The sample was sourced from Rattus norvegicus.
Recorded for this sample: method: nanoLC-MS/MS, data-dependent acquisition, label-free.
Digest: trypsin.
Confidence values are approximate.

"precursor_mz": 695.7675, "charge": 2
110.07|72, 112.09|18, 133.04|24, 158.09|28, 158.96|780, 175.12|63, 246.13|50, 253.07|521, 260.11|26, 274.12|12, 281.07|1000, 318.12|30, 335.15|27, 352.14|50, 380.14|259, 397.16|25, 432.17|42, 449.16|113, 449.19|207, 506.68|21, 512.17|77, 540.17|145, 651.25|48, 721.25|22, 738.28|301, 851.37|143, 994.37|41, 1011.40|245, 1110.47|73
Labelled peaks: 281.07 b2, 253.07 a2, 738.28 y6, 380.14 b3, 1011.40 y8, 449.19 y3, 540.17 b4, 851.37 y7, 512.17 a4, 1110.47 y9, 110.07 imm H, 175.12 y1, 352.14 a3, 246.13 int C[Carbamidomethyl]I-CO, 651.25 y5, 432.17 y3-NH3, 994.37 y8-NH3, 318.12 y2-NH3, 158.09 y1-NH3, 335.15 y2, 260.11 int VC[Carbamidomethyl], 397.16 int HVC[Carbamidomethyl], 133.04 imm C(cam), 721.25 y6-NH3, 112.09 imm R-NH3, 274.12 int C[Carbamidomethyl]I
Shortlist:
* C[Pyro-carbamidomethyl]HVC[Carbamidomethyl]ISSDNC[Carbamidomethyl]R (75%)
Neutral mass: 1389.520 Da